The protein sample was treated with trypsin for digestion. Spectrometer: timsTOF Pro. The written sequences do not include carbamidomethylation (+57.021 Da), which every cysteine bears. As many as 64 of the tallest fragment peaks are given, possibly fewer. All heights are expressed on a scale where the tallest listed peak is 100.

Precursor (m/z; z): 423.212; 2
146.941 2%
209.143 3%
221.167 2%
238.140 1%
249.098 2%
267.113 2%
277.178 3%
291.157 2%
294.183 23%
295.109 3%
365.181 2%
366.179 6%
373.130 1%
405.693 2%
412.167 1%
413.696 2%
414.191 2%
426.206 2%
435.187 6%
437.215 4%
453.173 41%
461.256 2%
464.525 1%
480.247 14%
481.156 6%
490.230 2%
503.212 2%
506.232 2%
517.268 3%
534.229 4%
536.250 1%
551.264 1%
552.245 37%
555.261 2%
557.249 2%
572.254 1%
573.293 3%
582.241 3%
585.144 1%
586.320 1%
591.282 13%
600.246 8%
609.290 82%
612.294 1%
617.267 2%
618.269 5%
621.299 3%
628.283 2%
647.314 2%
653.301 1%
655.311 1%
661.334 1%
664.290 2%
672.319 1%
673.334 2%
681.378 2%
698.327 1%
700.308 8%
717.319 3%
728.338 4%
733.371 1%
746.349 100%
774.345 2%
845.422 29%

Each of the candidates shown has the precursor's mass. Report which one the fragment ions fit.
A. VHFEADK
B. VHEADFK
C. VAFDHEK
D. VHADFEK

Answer B: VHEADFK.

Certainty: 99%
Peaks accounted for:
294.18 → y2
480.25 → y4
609.29 → y5
746.35 → y6
366.18 → b3
437.22 → b4
552.25 → b5
591.28 → y5-H2O
728.34 → y6-H2O
534.23 → b5-H2O
209.14 → a2
845.42 → p
453.17 → int HEAD